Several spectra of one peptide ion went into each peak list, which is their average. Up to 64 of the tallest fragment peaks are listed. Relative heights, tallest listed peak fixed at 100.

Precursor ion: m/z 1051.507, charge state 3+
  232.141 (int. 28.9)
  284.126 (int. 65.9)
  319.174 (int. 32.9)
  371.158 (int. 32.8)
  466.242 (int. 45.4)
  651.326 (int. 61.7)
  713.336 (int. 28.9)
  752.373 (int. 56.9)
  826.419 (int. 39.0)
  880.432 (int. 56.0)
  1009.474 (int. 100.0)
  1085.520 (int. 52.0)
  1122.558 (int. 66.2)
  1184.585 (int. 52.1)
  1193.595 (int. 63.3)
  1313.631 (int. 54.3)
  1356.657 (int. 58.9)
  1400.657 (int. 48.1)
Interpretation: RQENGQIC[Carbamidomethyl]VVESPADIYAIEQTGQFSGR, 99%
Molecular formula: C133H210N40O47S
Share of listed intensity explained: 100%
Bonds covered: 16 of 27
From protein: Recombination protein RecR (recR, P0A7H6)
Position in protein: 77-104
Species: Escherichia coli
Annotation: {"232.141": "y2", "284.126": "int PAD", "319.174": "y3", "371.158": "int SPAD", "466.242": "y4", "651.326": "y6", "713.336": "b6", "752.373": "y7", "826.419": "b7", "880.432": "y8", "1009.474": "y9", "1085.520": "b9", "1122.558": "y10", "1184.585": "b10", "1193.595": "y11", "1313.631": "b11", "1356.657": "y12", "1400.657": "b12"}

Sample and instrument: Source organism: Escherichia coli. Acquired with HCD fragmentation.